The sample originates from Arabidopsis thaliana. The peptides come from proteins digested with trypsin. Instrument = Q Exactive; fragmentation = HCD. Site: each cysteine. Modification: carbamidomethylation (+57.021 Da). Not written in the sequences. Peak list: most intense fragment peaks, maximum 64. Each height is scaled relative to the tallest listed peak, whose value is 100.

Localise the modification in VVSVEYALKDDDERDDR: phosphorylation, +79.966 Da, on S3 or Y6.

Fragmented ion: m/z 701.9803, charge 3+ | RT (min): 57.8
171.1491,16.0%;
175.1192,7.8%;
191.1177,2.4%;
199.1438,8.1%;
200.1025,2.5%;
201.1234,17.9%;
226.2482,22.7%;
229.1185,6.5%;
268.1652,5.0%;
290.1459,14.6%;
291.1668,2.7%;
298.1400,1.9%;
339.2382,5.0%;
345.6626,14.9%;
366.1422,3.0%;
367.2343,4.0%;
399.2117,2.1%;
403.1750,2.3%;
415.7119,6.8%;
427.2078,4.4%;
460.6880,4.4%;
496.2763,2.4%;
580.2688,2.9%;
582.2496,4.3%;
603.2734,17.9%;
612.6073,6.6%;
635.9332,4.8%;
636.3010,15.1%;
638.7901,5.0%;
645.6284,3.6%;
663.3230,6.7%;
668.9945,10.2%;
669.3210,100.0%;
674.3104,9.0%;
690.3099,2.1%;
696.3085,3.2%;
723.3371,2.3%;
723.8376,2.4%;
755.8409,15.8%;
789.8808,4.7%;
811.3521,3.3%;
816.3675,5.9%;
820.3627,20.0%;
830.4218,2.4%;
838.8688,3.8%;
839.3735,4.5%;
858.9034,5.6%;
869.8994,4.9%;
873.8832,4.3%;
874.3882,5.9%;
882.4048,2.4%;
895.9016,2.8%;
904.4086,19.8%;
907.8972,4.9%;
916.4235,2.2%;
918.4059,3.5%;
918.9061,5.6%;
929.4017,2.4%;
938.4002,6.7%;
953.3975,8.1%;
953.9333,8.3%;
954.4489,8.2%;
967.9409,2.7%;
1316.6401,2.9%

Modified at S3: VVS[Phospho]VEYALKDDDERDDR. y12(2+) at 755.8409, y13(2+) at 820.3627 and y14(2+) at 869.8994: consistent with S3, not with Y6.

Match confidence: confident
What each peak is:
669.3210 precursor-98(3+)
820.3627 y13(2+)
904.4086 y15-98(2+)
201.1234 internal VE-28
171.1491 a2
755.8409 y12(2+)
345.6626 y5(2+)
290.1459 y2
674.3104 y11(2+)
953.9333 y16-98(2+)
953.3975 y15(2+)
199.1438 b2
175.1192 y1
229.1185 internal VE
858.9034 b15-98(2+)
268.1652 b3-98
638.7901 y10(2+)
907.8972 b15(2+)
869.8994 y14(2+)
635.9332 y15(3+)
460.6880 y7(2+)
582.2496 y9(2+)
367.2343 b4-98
811.3521 y13-18(2+)
696.3085 precursor-17(3+)
366.1422 b3
580.2688 y14(3+)
1316.6401 b12-98
496.2763 b5-98
723.8376 b13-98(2+)+i
403.1750 y6(2+)
723.3371 b13-98(2+)
916.4235 b16-98(2+)
690.3099 y5